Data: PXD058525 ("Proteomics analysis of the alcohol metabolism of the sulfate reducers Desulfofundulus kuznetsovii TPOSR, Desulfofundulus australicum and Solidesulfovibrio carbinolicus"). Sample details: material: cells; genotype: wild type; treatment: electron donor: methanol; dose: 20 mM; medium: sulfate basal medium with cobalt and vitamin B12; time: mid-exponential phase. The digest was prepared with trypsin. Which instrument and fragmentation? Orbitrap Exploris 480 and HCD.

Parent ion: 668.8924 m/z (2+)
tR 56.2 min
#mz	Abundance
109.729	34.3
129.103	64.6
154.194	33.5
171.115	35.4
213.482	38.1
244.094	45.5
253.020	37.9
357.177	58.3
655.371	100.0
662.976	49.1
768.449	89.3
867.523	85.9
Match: GADLIVLGTHGRK
Match probability: 90%
Elemental formula: C58H101N19O17
Theoretical neutral mass: 1335.7623 Da
Error: +6.0 ppm
Source protein: Universal stress protein (C3Y92_08145, A0A4P6HJC6)
Observed mass: 1335.770 Da
Peptide ends: one end was not made by the enzyme
Peak identities:
129.10,y1-H2O
171.12,internal LG
244.09,b3
357.18,b4
655.37,y6
768.45,y7
867.52,y8